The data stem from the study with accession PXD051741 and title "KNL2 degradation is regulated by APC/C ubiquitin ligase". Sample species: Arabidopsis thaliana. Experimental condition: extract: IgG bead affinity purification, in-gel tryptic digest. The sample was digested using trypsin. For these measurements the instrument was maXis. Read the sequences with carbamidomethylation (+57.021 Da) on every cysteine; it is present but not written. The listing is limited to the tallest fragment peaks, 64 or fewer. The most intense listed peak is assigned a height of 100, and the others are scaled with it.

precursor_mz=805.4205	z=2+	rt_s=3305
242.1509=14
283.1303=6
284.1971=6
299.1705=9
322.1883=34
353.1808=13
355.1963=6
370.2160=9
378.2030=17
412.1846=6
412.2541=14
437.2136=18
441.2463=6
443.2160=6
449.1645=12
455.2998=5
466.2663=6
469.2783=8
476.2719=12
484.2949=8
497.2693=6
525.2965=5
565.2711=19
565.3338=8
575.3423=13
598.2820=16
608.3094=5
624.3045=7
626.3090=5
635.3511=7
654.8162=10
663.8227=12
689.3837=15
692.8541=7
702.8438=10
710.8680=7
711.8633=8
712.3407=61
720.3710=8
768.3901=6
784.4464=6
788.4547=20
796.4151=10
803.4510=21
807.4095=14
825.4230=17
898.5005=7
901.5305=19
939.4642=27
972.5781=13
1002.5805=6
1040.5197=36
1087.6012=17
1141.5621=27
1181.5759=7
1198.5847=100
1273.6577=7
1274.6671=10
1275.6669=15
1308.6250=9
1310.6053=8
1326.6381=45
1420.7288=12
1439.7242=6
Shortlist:
#1 AVLQGTTNIFQDFR	99%
Monoisotopic mass: 1608.8260 Da; Precursor error: +0.3 ppm; Explained intensity: 58%; Bond coverage: 11 of 13; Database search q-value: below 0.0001; Order not shown by the fragments: A1-V2, F13-R14
Fragment ions:
322.1883,y2+
437.2136,y3+
565.2711,y4+
712.3407,y5+
825.4230,y6+
939.4642,y7+
1040.5197,y8+
1141.5621,y9+
1198.5847,y10+
1326.6381,y11+
663.8227,y11++
1439.7242,y12+
720.3710,y12++
284.1971,b3+
412.2541,b4+
469.2783,b5+
898.5005,b9+
807.4095,y6-H2O+
1308.6250,y11-H2O+
654.8162,y11-H2O++
711.8633,y12-NH3++
768.3901,b8-NH3+
796.4151,p-H2O++
242.1509,internal LQ
299.1705,internal LQG
Probably co-isolated: SVFGEDALVNVSIEK/2 at m/z 803.92, with y4+ 476.2719, y5+ 575.3423, y6+ 689.3837, y7+ 788.4547, y8+ 901.5305, y10+ 1087.6012, y12+ 1273.6577, y13+ 1420.7288